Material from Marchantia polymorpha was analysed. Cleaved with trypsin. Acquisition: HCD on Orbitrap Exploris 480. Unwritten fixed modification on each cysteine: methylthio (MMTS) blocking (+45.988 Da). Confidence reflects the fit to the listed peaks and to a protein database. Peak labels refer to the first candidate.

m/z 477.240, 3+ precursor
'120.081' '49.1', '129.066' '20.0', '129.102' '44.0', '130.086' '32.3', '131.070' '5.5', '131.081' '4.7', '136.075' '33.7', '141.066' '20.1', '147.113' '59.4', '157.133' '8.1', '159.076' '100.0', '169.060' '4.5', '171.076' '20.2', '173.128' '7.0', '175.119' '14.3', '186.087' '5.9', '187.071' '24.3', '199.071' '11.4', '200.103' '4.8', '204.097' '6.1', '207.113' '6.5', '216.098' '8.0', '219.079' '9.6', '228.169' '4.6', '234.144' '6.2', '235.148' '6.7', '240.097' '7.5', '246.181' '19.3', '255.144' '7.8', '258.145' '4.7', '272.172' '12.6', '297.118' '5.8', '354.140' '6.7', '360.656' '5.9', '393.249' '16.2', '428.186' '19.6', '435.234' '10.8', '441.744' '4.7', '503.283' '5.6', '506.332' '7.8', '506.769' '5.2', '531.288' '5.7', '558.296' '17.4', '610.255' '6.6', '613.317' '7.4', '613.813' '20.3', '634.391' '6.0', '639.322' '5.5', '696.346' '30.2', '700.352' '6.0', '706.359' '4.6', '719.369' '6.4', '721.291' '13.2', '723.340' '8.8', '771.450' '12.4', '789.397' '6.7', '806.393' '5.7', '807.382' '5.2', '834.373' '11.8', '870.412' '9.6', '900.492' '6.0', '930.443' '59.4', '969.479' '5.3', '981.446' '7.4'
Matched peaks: a2 = 159.076 | y1 = 147.113 | imm F = 120.081 | y1-H2O = 129.102 | y1-NH3 = 130.086 | b2 = 187.071 | y10-NH3²⁺ = 613.813 | y2 = 246.181 | y9²⁺ = 558.296 | y3 = 393.249 | y6 = 771.450 | internal QS = 216.098 | y4 = 506.332 | y10-H2O²⁺ = 613.317 | y5 = 634.391 | y7 = 900.492 | b3-H2O = 297.118 | internal AQ = 200.103 | y7-H2O²⁺ = 441.744 | y2-H2O = 228.169 | b2-H2O = 169.060
Hits:
* DAQSQEHQIFVK, probability 0.99
Molecular formula: C62H96N18O21
Calculated mass: 1428.6997 Da
Matched intensity: 49%
Bond coverage: 9 of 11
Species: Marchantia polymorpha
Neutral mass: 1428.698 Da